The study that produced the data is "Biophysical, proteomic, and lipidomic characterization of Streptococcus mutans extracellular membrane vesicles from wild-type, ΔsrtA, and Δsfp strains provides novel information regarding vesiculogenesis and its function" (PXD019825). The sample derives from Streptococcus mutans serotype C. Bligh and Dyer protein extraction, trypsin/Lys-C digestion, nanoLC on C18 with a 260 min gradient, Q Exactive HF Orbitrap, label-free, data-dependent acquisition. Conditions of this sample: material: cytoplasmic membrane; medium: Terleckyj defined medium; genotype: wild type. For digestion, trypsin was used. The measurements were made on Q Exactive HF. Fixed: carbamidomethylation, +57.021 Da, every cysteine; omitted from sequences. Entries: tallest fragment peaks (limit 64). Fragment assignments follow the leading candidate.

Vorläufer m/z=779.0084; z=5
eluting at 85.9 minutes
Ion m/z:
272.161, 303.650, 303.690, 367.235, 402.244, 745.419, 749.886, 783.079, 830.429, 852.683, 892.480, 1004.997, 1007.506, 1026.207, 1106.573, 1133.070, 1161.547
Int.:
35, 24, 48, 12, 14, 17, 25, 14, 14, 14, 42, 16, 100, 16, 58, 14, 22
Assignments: 402.244 [y3+ +VQR]; 745.419 [y6+ +TIE]; 892.480 [y7+ +F]; 1007.506 [y8+ +D]; 1106.573 [y9+ +V]; 749.886 [y13++]; 272.161 [b3+ +GIT]; 367.235 [b4-H2O+]
Top hit: GITITSAATTAQWKDHRVNIIDTPGHVDFTIEVQR (prob. 60%)